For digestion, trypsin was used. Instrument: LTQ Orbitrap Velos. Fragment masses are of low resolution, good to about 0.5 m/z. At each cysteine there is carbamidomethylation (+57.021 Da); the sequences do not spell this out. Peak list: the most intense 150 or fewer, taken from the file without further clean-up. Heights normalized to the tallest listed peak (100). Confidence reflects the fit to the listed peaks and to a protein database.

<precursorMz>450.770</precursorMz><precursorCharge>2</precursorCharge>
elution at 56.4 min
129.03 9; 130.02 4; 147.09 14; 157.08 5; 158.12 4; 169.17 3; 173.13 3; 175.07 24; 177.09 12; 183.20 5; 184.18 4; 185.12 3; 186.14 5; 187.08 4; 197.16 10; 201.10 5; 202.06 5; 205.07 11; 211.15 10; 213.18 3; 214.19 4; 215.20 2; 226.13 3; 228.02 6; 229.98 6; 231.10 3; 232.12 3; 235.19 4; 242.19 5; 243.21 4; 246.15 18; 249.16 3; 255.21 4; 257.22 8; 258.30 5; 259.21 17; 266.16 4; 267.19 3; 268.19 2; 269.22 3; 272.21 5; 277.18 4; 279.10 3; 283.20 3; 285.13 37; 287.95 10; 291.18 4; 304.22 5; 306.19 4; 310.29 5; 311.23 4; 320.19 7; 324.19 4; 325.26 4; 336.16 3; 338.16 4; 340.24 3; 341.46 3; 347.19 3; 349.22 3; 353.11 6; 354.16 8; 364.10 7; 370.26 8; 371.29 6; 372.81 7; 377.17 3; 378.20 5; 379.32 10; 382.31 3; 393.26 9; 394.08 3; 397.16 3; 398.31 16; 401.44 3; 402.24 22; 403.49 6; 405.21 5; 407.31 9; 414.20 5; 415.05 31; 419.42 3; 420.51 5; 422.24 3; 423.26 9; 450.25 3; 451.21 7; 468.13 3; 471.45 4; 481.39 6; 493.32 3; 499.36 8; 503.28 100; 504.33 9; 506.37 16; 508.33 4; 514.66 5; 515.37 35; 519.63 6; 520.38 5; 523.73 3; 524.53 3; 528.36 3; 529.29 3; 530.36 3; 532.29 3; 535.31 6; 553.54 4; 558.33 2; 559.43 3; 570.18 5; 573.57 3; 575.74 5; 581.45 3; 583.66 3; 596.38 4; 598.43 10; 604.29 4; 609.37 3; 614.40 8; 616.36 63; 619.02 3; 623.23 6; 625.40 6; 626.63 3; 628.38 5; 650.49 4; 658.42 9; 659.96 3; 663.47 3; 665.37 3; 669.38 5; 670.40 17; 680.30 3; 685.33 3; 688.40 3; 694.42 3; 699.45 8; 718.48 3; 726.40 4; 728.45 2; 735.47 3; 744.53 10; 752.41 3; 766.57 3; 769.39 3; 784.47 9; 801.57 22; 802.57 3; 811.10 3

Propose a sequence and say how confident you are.
VGQLTNLR
P(correct): 99%

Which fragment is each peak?
503.28 = y4, 616.36 = y5, 285.13 = b3, 175.07 = y1, 402.24 = y3, 801.57 = y7, 398.31 = b4, 744.53 = y6, 129.03 = a2, 504.33 = y4 isotope, 370.26 = a4, 499.36 = b5, 257.22 = a3, 802.57 = y7 isotope

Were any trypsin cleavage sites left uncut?
No missed cleavages.

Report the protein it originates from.
Putative tRNA binding domain family protein (CGC21_32755, A0A3S7WX09), residues 259 to 266 (other genes whose proteins hold it: 2).